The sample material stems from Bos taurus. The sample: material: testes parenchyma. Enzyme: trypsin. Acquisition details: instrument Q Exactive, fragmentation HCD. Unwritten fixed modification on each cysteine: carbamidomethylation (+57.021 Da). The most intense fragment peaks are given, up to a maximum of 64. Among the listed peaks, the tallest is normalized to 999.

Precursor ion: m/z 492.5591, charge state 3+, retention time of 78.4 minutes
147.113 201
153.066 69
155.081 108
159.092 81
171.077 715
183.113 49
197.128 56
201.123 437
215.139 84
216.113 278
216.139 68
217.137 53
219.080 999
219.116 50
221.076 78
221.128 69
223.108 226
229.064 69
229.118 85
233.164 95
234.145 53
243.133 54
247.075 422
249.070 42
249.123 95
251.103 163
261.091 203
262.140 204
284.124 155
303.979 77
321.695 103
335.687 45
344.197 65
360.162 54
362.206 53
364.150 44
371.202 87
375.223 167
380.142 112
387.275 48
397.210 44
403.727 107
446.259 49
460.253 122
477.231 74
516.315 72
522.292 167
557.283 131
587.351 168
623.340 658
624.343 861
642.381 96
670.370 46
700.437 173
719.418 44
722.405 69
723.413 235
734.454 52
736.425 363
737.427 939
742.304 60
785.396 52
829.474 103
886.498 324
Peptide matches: {"M(+15.99)WDELDLWHSK": 0.90}
Modifications: oxidation on M1; Formula: C67H94N16O20S; Precursor mass error: +0.3 ppm; Intensity explained: 7%; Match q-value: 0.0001; Source protein: Nesprin-2 (SYNE2, F1MF78); Location: 3730-3740; Stretches of unproven order: M1-L5
Peak annotations:
m/z 147.113: y1
m/z 159.092: imm. W
m/z 234.145: y2
m/z 335.687: y5++
m/z 371.202: y3
m/z 557.283: y4
m/z 670.370: y5
m/z 742.304: b6-CH4SO
m/z 785.396: y6